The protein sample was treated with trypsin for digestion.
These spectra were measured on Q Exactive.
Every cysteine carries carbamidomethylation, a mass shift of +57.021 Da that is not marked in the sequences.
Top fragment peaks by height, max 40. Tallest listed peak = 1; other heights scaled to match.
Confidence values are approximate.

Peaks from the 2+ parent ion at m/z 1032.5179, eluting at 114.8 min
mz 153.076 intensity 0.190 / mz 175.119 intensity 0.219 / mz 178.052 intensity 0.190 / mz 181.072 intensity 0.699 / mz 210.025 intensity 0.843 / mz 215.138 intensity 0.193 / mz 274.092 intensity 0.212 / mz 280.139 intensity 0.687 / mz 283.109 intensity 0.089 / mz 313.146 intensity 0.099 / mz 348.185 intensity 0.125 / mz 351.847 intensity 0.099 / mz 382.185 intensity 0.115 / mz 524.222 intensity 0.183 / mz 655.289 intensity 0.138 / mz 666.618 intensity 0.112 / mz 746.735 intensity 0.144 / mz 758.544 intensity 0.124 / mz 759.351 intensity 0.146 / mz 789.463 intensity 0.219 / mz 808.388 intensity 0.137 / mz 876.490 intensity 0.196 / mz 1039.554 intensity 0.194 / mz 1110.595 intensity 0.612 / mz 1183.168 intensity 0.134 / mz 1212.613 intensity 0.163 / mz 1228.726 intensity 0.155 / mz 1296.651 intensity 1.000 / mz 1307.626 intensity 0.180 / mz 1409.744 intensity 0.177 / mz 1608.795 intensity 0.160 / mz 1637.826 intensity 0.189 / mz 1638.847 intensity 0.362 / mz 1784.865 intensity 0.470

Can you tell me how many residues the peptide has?
Number of residues: 18.

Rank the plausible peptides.
(+43.01)-HVFNNIGEAYSPVTGIFR (90%)

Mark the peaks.
y12 1296.651
b1 181.072
b2 280.139
y10 1110.595
y1 175.119
y7 789.463
y8 876.490
y9 1039.554
a1 153.076
y15 1637.826
b4-NH3 524.222
y13 1409.744
b5 655.289

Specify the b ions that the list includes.
b1, b2 and b5.

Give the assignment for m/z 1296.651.
m/z 1296.651 represents y12, namely the last 12 residues (GEAYSPVTGIFR), charge 1+.